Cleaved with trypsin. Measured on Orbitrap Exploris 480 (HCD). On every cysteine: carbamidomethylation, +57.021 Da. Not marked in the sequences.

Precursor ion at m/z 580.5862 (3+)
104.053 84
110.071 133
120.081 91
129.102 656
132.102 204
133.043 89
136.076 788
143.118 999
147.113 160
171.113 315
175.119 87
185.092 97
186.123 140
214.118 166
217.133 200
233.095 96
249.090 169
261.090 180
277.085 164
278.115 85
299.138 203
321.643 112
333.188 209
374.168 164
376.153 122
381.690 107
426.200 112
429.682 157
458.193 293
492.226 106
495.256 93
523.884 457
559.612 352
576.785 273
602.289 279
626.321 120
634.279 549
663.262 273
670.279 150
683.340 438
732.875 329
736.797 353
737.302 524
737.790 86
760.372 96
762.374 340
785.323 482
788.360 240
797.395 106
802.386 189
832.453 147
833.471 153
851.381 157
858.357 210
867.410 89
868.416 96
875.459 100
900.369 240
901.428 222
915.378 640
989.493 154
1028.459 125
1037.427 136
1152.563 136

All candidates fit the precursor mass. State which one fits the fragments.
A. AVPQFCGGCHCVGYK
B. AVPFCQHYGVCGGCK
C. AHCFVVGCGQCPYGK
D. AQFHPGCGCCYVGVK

B - AVPFCQHYGVCGGCK. The b and y ion matches total 5 for A, 8 for B, 1 for C and 1 for D.

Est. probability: 99%
Peaks accounted for:
* 110.071 = immonium H
* 120.081 = immonium F
* 129.102 = y1-H2O
* 133.043 = immonium C(cam)
* 136.076 = immonium Y
* 143.118 = a2
* 147.113 = y1
* 171.113 = b2
* 523.884 = y13+++
* 663.262 = y11++
* 670.279 = PFCQH internal
* 736.797 = y12++
* 737.302 = y7
* 785.323 = y13++
* 900.369 = y8
* 1037.427 = y9
Likely co-fragmented peptide: M[Oxidation]EVNVYNIKGEDTGR [z=3] - y1 175.119, b2 277.085, y3 333.188, b3 376.153, y6 634.279, y7 762.374, y8 875.459, y9 989.493, y10 1152.563